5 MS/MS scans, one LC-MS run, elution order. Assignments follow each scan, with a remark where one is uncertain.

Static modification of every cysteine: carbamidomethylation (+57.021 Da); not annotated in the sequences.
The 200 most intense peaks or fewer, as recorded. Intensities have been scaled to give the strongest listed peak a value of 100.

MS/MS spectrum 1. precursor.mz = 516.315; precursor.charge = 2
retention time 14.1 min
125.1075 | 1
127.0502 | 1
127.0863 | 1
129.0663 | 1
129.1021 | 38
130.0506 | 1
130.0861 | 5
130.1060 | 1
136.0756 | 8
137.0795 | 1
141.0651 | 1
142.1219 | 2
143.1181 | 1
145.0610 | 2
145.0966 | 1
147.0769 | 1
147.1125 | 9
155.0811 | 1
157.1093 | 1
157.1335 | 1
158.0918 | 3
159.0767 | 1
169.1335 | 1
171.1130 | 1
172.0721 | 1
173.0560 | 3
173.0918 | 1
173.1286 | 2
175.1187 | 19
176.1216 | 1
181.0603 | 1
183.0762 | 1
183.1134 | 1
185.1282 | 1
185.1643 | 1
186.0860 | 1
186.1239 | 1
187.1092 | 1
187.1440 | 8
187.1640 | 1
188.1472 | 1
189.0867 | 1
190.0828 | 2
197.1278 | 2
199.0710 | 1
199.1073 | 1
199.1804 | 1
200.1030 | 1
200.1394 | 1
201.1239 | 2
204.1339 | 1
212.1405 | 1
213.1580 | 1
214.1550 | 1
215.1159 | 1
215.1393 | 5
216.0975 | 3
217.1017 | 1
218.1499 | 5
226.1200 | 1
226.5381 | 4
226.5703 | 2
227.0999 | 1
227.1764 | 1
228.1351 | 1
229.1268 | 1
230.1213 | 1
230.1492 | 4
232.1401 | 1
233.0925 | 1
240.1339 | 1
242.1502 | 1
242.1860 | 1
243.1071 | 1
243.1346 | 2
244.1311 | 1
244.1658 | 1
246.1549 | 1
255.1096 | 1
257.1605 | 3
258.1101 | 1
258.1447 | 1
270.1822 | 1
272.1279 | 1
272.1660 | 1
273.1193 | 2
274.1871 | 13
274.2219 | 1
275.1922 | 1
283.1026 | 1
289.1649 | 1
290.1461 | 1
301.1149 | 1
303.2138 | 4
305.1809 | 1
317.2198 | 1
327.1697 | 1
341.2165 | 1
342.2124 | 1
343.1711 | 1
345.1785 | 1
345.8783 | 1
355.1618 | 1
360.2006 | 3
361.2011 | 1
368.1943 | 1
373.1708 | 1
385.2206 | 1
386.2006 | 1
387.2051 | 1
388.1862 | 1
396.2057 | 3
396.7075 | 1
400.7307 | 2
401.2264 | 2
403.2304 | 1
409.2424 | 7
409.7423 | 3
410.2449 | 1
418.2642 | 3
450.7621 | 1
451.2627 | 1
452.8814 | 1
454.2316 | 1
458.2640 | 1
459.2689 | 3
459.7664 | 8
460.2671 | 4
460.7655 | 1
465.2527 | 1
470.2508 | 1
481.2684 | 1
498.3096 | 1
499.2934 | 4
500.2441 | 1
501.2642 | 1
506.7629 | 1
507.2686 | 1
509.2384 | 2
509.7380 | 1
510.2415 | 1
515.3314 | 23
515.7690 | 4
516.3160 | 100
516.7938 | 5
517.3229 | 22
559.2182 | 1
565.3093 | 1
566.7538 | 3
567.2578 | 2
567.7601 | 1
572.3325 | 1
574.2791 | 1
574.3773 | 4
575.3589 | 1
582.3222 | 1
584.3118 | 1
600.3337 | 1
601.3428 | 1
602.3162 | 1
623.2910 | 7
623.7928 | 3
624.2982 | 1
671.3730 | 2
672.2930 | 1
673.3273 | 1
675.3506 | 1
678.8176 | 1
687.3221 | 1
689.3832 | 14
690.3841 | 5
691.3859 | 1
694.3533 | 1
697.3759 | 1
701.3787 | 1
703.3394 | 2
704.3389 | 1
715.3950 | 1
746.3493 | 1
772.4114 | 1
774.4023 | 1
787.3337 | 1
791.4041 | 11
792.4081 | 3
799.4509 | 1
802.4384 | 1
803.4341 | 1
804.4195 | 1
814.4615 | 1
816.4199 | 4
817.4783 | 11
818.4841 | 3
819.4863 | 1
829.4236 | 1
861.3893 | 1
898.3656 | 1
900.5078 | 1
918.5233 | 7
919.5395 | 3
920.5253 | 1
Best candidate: no reliable match
Precursor neutral mass: 1030.615 Da

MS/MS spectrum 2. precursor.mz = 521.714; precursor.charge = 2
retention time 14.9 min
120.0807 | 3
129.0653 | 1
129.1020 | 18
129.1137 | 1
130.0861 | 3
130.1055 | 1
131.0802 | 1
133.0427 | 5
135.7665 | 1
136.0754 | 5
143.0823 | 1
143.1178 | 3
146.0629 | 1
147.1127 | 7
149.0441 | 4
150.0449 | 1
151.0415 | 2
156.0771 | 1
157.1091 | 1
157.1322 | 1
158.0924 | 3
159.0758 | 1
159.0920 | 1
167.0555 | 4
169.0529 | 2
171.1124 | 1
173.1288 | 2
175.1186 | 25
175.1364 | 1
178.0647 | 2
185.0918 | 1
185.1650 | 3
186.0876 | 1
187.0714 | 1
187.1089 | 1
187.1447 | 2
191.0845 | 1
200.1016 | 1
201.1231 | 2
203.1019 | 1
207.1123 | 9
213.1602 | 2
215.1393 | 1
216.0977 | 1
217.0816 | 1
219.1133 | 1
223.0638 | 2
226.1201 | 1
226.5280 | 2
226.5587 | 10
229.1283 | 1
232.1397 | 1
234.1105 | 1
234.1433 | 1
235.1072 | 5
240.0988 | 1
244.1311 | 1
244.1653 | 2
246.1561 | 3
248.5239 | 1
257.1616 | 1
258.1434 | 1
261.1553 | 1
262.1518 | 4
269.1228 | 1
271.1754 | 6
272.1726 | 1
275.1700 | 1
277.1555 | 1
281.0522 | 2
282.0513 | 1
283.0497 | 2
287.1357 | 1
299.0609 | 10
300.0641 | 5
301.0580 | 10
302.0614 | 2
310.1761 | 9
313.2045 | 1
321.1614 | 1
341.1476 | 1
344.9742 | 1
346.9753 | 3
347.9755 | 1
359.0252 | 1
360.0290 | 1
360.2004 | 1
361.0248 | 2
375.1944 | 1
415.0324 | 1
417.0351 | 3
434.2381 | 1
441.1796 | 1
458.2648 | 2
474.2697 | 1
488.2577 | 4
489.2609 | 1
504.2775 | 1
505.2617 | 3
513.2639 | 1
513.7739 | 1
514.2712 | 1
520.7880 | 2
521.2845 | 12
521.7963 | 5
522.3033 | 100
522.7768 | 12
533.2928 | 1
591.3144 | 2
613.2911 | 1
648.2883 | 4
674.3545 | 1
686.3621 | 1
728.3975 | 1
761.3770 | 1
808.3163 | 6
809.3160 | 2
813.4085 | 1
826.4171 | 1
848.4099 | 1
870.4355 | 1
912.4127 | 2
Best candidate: SFCCGAGGAR 85%
Mods: only the fixed ones
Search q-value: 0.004
Precursor neutral mass: 1041.413 Da
Explained peaks: 120.08 immonium F | 129.11 immonium R | 133.04 immonium C(cam) | 157.11 y1-H2O | 158.09 y1-NH3 | 175.12 y1 | 186.09 internal GAG | 207.11 a2 | 229.13 y2-NH3 | 235.11 b2 | 246.16 y2 | 360.20 y4 | 488.26 y6 | 489.26 y6 isotope | 648.29 y7 | 808.32 y8 | 809.32 y8 isotope

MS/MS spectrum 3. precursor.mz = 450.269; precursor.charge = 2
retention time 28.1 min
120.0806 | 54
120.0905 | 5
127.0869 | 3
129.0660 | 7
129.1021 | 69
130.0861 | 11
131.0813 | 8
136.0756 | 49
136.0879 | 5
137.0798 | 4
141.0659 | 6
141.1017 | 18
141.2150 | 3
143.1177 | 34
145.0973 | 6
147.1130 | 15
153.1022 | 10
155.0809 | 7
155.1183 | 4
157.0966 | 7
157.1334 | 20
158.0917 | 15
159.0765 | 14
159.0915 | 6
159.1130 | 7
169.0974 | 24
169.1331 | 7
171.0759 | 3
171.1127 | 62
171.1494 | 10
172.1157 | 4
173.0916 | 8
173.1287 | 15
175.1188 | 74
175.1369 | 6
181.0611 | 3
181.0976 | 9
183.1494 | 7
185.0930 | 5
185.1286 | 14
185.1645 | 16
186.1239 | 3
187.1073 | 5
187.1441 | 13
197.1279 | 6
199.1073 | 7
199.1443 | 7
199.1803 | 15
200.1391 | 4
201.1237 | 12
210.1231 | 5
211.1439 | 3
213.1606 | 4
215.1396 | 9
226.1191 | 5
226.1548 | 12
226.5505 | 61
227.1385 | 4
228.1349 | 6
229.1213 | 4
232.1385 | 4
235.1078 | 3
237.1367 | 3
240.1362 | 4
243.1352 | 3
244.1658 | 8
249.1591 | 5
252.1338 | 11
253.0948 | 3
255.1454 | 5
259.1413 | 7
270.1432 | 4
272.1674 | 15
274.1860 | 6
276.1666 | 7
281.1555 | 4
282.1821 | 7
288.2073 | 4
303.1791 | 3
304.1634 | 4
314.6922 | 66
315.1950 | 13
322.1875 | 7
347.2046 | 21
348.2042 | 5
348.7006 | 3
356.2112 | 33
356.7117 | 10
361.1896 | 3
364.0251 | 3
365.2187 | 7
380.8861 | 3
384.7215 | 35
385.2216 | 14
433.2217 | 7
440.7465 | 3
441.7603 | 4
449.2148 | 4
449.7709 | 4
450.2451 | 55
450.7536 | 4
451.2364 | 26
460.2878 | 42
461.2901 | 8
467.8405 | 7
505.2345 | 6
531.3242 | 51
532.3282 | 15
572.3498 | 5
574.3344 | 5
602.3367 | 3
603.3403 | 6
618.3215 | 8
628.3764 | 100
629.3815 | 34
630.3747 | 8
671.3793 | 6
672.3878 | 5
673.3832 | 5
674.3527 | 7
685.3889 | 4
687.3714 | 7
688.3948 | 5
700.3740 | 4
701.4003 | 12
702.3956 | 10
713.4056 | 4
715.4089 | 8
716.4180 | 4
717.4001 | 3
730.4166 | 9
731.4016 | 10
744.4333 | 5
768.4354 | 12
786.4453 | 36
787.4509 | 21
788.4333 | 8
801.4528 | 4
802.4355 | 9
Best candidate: IGTPALATR 99%
Mods: none
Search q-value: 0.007
Precursor neutral mass: 898.523 Da
Explained peaks: 131.08 internal GT-CO | 141.07 internal GT-H2O | 141.10 internal PA-CO | 143.12 a2 | 145.10 internal AT-CO | 153.10 b2-H2O | 155.08 internal AT-H2O | 157.13 internal AL-CO | 158.09 y1-NH3 | 159.08 internal GT | 169.10 internal PA | 171.11 b2 | 172.12 b2 isotope | 173.09 internal AT | 175.12 y1 | 181.10 internal TP-H2O | 185.13 internal AL | 199.11 internal TP | 244.17 a3 | 252.13 internal TPA-H2O | 259.14 y2-NH3 | 270.14 internal TPA | 276.17 y2 | 282.18 internal PAL | 314.69 y6²⁺ | 315.20 y6²⁺ isotope | 347.20 y3 | 348.20 y3 isotope | 356.21 y7-H2O²⁺ | 356.71 y7-H2O²⁺ isotope | 365.22 y7²⁺ | 384.72 y8-H2O²⁺ | 385.22 y8-H2O²⁺ isotope | 441.76 parent-NH3²⁺ | 460.29 y4 | 461.29 y4 isotope | 531.32 y5 | 532.33 y5 isotope | 628.38 y6 | 629.38 y6 isotope | 768.44 y8-H2O | 786.45 y8 | 787.45 y8 isotope

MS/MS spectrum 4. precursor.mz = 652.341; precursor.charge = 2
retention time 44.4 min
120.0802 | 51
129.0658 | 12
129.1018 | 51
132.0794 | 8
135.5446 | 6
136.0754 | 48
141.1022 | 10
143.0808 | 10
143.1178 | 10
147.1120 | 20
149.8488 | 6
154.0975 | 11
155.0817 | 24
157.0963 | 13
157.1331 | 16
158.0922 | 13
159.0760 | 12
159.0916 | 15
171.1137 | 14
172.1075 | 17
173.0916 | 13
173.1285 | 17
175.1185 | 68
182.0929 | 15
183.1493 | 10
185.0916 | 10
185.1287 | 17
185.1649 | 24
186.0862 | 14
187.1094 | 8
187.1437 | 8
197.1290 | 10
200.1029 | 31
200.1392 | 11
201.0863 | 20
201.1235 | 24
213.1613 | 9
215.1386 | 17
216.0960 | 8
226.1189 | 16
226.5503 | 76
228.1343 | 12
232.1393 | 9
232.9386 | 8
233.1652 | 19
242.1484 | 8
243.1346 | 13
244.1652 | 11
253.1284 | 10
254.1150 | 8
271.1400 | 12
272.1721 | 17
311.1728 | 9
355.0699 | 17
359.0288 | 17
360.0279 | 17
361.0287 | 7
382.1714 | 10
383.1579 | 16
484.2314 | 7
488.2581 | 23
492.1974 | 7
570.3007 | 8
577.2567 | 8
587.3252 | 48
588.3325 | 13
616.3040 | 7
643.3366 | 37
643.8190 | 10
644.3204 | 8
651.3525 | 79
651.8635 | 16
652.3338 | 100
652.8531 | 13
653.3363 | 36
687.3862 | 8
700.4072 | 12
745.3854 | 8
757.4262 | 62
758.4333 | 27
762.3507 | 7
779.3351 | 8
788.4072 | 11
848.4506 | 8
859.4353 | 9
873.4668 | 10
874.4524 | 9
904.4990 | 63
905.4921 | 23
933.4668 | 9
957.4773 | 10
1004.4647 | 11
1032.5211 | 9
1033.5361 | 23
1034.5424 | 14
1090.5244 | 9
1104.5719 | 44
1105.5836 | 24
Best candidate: no reliable match
Precursor neutral mass: 1302.667 Da

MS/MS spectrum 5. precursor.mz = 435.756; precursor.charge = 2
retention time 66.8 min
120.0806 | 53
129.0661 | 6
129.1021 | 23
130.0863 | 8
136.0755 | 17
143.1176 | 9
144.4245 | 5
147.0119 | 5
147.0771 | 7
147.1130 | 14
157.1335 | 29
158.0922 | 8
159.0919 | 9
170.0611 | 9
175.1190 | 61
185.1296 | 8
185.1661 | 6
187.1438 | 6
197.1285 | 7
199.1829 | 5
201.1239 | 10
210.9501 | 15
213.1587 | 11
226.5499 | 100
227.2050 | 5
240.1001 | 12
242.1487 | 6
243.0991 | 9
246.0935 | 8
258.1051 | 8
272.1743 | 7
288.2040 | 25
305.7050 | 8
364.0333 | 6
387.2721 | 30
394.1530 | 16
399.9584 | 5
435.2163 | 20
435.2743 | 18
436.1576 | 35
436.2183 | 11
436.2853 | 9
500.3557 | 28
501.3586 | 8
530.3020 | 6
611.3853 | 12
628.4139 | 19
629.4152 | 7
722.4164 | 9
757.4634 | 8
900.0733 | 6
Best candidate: [Acetyl]-AEQLVLR 98%
Mods: acetylation on the N-terminus
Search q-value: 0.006
Precursor neutral mass: 869.497 Da
Explained peaks: 158.09 y1-NH3 | 175.12 y1 | 243.10 b2 | 288.20 y2 | 387.27 y3 | 500.36 y4 | 501.36 y4 isotope | 611.39 y5-NH3 | 628.41 y5 | 629.42 y5 isotope | 757.46 y6

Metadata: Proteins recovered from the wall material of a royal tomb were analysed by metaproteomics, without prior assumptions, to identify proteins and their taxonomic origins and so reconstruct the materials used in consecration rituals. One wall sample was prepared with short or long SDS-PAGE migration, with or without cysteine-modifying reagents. Sample conditions: material: tomb wall material. Digestion protease: trypsin. The peptides were measured on Orbitrap Exploris 480.